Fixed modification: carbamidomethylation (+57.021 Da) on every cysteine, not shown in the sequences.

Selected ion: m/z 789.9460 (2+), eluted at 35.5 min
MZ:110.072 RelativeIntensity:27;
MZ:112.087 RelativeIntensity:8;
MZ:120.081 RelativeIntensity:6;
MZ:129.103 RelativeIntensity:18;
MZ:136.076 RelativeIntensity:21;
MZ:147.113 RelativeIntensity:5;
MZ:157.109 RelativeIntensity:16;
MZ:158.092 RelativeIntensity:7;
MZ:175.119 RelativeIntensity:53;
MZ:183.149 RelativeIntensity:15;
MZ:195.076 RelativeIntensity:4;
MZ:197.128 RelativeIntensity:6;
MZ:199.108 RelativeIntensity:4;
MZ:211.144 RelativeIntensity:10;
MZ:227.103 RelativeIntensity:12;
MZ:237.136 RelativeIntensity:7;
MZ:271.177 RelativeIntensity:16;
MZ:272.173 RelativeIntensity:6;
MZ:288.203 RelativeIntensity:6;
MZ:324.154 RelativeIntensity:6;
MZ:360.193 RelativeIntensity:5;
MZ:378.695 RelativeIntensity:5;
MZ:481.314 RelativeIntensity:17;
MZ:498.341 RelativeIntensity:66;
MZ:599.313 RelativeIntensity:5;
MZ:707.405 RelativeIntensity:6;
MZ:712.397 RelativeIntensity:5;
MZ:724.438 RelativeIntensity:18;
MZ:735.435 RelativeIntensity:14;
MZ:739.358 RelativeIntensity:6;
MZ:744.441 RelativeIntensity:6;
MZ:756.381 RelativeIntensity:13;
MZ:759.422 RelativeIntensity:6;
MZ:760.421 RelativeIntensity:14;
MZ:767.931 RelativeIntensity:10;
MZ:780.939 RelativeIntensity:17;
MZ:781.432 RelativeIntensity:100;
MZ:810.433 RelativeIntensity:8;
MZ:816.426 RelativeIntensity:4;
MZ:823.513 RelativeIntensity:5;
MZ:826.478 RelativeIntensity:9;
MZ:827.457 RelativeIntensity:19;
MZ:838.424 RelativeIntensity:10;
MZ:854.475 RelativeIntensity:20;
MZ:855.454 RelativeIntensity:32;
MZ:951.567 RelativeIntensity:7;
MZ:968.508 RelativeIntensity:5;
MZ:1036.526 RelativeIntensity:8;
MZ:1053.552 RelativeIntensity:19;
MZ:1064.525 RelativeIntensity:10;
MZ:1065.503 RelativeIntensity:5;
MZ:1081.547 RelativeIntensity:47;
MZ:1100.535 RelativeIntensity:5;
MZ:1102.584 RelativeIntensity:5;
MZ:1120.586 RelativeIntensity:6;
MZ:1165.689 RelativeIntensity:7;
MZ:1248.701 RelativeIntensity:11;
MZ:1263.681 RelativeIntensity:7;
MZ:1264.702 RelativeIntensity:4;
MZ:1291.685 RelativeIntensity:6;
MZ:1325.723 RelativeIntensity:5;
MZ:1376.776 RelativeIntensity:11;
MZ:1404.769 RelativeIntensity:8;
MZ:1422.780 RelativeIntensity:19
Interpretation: RPCTIQVPEPILR
ID confidence: confident
Alternative assignments: none found
Modifications: only the fixed ones
Molecular formula: C69H119N21O19S
Backbone bonds with an ion: 9 of 12
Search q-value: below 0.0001
Protein: ATP-dependent RNA helicase DHX30 (DHX30, Q7L2E3)
Protein positions: 344-356
Taxon: Homo sapiens
Matched peaks: y1 at 175.12; y2 at 288.20; y4 at 498.34; y6 at 724.44; y7 at 823.51; y8 at 951.57; y10 at 1165.69; y11 at 1325.72; y12 at 1422.78; b6 at 756.38; b6++ at 378.70; b7 at 855.45; b9 at 1081.55; b11 at 1291.69; b12 at 1404.77; y1-H2O at 157.11; y1-NH3 at 158.09; y2-NH3 at 271.18; y4-NH3 at 481.31; y6-NH3 at 707.41; b2-NH3 at 237.14; b6-NH3 at 739.36; b7-NH3 at 838.42; b9-NH3 at 1064.53; a7 at 827.46; a9 at 1053.55; a11 at 1263.68; a12 at 1376.78; precursor-H2O++ at 780.94; precursor-NH3++ at 781.43; int(PI-CO) at 183.15; int(VP) at 197.13; int(PE-CO) at 199.11; int(PI) at 211.14; int(PE) at 227.10; int(PEP) at 324.15; immonium R-NH3 at 112.09

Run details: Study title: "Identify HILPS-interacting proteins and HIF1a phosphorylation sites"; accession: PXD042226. The sample is from Homo sapiens. Sample details: material: in vitro kinase reaction (recombinant GST-HIF1a); treatment: kinase: PLK1 T210D (active). The proteins were cleaved with trypsin. Acquisition details: instrument Q Exactive, fragmentation HCD.